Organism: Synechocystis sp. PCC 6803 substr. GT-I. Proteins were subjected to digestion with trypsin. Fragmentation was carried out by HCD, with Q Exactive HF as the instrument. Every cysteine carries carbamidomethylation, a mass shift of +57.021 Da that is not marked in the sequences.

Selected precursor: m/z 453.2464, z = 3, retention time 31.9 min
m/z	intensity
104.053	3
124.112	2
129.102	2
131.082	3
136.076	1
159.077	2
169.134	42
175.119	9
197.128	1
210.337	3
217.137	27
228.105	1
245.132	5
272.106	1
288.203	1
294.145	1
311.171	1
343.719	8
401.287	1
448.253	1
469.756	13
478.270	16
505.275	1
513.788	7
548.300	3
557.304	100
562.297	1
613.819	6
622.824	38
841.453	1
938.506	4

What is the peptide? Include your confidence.
LMSAPGDRELLR 99%

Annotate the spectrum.
y1 175.12, y2 288.20, y3 401.29, y5^2 343.72, y8^2 478.27, y9^2 513.79, y10^2 557.30, y11^2 622.82, b2 245.13, y7-NH3 841.45, y8-NH3 938.51, y8-NH3^2 469.76, y9-NH3^2 505.28, y10-H2O^2 548.30, y11-H2O^2 613.82, a2 217.14, SA-CO internal 131.08, SA internal 159.08, imm. M 104.05

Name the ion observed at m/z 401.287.
The ion y3 accounts for m/z 401.287: the last 3 residues (LLR), charge 1+.

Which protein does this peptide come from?
Slr0384 protein (slr0384, Q55598), residues 361 to 372.

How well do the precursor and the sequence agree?
The calculated m/z comes out at 453.2467, for an error of -0.7 ppm.